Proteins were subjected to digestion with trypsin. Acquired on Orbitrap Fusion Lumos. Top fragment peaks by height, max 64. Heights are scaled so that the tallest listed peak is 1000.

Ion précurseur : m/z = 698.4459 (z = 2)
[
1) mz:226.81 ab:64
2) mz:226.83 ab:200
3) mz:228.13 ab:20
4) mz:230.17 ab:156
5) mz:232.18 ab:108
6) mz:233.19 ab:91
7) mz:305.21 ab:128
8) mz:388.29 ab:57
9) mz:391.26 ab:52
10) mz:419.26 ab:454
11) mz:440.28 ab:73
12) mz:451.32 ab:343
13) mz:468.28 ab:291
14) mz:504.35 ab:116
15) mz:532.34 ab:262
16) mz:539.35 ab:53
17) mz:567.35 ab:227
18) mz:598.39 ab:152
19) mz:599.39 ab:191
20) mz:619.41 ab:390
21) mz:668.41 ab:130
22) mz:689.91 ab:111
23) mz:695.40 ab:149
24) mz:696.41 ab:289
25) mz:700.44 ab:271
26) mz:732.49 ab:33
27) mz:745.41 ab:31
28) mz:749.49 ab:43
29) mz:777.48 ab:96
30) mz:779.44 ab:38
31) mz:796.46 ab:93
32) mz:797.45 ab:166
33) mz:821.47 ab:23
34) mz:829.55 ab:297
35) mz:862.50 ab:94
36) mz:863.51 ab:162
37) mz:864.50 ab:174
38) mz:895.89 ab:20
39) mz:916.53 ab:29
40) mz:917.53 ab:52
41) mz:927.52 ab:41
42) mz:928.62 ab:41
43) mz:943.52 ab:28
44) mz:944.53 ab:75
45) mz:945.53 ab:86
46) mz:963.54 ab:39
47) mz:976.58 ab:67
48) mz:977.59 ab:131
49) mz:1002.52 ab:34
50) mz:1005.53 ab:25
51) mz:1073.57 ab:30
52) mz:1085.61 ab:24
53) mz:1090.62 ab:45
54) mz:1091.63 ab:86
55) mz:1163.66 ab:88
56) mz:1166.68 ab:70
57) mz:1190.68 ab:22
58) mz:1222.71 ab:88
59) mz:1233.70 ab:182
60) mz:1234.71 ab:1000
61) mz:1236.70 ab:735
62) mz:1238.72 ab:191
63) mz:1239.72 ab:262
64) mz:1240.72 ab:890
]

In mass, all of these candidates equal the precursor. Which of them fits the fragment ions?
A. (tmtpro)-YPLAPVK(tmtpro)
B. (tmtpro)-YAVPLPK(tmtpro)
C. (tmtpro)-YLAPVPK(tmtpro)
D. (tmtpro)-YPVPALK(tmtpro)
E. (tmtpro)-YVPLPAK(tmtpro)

E fits best.

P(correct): 98%
Explained peaks: 305.21 -> whole tag, 440.28 -> a(1)+, 451.32 -> y(1)+, 468.28 -> b(1)+, 504.35 -> y(2)-H2O+, 539.35 -> a(2)+, 567.35 -> b(2)+, 619.41 -> y(3)+, 732.49 -> y(4)+, 749.49 -> a(4)+, 777.48 -> b(4)+, 829.55 -> y(5)+, 928.62 -> y(6)+